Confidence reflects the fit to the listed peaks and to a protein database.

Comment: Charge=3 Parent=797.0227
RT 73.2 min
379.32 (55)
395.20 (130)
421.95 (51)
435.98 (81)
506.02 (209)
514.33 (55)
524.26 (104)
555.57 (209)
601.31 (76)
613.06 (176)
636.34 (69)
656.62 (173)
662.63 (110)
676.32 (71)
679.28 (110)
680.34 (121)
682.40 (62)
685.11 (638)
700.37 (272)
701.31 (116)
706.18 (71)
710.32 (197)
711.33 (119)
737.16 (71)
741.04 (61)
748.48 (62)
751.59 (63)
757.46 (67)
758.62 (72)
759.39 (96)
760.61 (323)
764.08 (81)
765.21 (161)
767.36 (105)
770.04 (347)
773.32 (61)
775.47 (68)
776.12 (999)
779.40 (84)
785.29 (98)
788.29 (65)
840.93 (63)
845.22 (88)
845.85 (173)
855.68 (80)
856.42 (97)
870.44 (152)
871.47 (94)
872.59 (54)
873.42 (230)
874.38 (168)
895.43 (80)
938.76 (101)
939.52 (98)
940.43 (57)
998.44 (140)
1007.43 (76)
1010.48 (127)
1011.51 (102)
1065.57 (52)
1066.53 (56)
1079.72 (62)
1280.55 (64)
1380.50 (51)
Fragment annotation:
- 395.20: y3 +YGR
- 524.26: y4 +E
- 710.32: y5 +W
- 873.42: y6 +Y
- 1010.48: y7 +H
- 506.02: y7(2+)
- 613.06: y9(2+) +DV
- 656.62: y10(2+) +S
- 685.11: y11(2+) +G
- 760.61: y12(2+) +C(triox)
- 845.85: y14(2+) +GI
- 938.76: y16(2+) +SV
- 1007.43: y17(2+) +H
- 514.33: b2 +(tmt)-M(ox)H
- 601.31: b3 +S
- 700.37: b4 +V
- 757.46: b5 +G
- 379.32: b5(2+)
- 870.44: b6 +I
- 435.98: b6(2+)
- 1280.55: b10
- 1079.72: b16(2+)
- 856.42: y6-NH3
- 682.40: b4-H2O
- 701.31: b4 iso1
- 711.33: y5 iso1
- 871.47: b6 iso1
- 1011.51: y7 iso1
Candidates, best first: {"(tmt)-M(ox)HSVGIC(triox)GSDVHYWEYGR": "80%"}
Precursor neutral mass: 2388.046 Da

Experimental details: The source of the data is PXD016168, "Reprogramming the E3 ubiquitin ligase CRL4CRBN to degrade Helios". Species sampled: Homo sapiens. Experimental condition: run type: fraction series; strain: Jurkat; material: cells; health: T-cell acute lymphoblastic leukemia cell line; time: 4 hours; tmt channels: vehicle (DMSO) x3, ALV1 1 µM, ALV2 1 µM; fraction: 6. The protease here was trypsin. Instrument = Orbitrap Fusion Lumos; fragmentation = CID. Fragment m/z values are accurate only to about 0.5.